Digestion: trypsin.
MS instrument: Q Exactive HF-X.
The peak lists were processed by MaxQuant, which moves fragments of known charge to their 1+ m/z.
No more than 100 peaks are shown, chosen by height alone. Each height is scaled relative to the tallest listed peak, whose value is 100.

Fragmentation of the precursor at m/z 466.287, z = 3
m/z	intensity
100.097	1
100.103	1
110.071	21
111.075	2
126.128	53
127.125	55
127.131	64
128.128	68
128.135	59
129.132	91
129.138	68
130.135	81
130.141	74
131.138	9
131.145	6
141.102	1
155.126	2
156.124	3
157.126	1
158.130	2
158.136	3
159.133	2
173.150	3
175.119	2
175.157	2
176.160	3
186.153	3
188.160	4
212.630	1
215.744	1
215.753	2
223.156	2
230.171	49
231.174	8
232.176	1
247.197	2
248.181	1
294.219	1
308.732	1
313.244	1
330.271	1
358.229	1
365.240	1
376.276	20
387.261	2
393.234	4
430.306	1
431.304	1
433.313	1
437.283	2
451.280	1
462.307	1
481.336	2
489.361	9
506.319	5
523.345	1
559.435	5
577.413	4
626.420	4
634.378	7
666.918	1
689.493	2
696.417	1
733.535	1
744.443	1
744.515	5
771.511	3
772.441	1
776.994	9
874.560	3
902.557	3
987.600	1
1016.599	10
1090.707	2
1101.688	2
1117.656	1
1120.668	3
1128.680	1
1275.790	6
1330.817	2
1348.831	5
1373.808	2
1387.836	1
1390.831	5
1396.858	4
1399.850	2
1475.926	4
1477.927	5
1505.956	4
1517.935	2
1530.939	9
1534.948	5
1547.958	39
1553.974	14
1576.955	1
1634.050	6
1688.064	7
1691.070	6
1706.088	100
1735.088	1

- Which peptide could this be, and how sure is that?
  (tmt)-YLQHHIK(tmt)
P(correct): 98%

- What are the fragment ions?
  - 110.07: imm H
- 111.08: imm H isotope
- 126.13: reporter
- 127.13: reporter
- 127.13: reporter
- 128.13: reporter
- 128.14: reporter
- 129.13: reporter
- 129.14: reporter
- 130.14: reporter
- 130.14: reporter
- 131.14: reporter
- 131.15: reporter
- 230.17: intact tag
- 231.17: intact tag isotope
- 232.18: intact tag 2nd isotope
- 365.24: a1
- 376.28: y1
- 393.23: b1
- 489.36: y2
- 506.32: b2
- 626.42: y3
- 634.38: b3
- 987.60: y6-NH3
- 1396.86: parent

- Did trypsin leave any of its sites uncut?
  No missed sites.

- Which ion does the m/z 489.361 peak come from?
  It is y2 at m/z 489.361: the last 2 residues (IK), charge 1+.